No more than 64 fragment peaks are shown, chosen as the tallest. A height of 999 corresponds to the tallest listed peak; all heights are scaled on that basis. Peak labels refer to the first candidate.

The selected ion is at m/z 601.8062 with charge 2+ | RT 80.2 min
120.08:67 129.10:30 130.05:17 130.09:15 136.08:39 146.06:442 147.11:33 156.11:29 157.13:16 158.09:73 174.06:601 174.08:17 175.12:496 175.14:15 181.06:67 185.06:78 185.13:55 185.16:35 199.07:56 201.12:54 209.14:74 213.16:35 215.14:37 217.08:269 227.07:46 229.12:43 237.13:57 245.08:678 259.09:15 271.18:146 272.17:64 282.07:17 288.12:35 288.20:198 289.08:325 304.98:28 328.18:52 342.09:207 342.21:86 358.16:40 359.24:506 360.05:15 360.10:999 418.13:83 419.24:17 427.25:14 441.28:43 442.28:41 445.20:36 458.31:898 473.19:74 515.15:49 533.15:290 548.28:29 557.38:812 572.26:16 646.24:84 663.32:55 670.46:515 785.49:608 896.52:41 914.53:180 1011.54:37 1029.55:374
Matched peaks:
- a1, 146.06
- AL-CO internal, 157.13
- y1-NH3, 158.09
- b1, 174.06
- y1, 175.12
- AL internal, 185.13
- LV-CO internal, 185.16
- DL-CO internal, 201.12
- LV internal, 213.16
- DE-CO internal, 217.08
- DE-H2O internal, 227.07
- DL internal, 229.12
- DE internal, 245.08
- y2-NH3, 271.18
- y2, 288.20
- b2, 289.08
- DLV internal, 328.18
- DED-H2O internal, 342.09
- y3-NH3, 342.21
- EDL internal, 358.16
- y3, 359.24
- DED internal, 360.10
- b3, 418.13
- DLVV internal, 427.25
- y4-NH3, 441.28
- y4, 458.31
- DEDL internal, 473.19
- b4-H2O, 515.15
- b4, 533.15
- y5, 557.38
- b5, 646.24
- y6, 670.46
- y7, 785.49
- y8-H2O, 896.52
- y8, 914.53
- y9-H2O, 1011.54
- y9, 1029.55
Putative peptide: [Acetyl]-MDEDLVVALR
Match confidence: secure
Error: -2.8 ppm; Bond coverage: 9 of 9; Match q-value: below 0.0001; Protein match: DNA-dependent metalloprotease SPRTN (Sprtn, G3X912); Position in protein: 1-10; Protein's organism: Mus musculus; Order taken from the database: none

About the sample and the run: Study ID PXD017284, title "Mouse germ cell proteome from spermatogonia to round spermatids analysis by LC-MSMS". This sample is of Mus musculus origin. Experimental condition: material: male germ cells; time: round spermatids; fraction: fraction 1. The protease used was trypsin. MS instrument: Q Exactive HF | fragmentation: HCD.